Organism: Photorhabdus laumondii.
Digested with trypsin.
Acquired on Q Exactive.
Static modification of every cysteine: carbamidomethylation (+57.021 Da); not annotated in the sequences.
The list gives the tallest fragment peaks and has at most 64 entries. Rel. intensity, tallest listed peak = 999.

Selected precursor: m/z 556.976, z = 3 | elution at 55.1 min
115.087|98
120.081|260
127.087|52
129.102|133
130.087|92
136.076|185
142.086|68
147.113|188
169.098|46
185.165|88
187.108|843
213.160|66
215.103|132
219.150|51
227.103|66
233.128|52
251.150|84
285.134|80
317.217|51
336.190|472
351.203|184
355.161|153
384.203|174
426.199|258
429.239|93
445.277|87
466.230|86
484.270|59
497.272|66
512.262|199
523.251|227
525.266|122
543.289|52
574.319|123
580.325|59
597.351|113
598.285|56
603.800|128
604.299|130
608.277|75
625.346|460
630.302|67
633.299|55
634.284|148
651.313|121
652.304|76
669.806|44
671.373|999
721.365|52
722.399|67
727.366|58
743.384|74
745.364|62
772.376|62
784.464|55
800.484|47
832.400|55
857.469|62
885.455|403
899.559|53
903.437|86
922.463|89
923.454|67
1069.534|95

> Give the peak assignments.
y1: 147.113
y3: 317.217
y4: 445.277
y5: 574.319
y6: 671.373
y6 2+: 336.190
y7: 784.464
b5: 512.262
b6: 625.346
b7: 722.399
b8: 885.455
y1-H2O: 129.102
y1-NH3: 130.087
a5: 484.270
a6: 597.351
a8: 857.469
internal PE: 227.103
internal IH: 251.150
internal PEQ: 355.161
internal PEQA: 426.199
internal PEQAV: 525.266
Imm-F: 120.081
Imm-Y: 136.076

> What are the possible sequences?
GGFIHIPYLPEQAVK
Estimated confidence: very high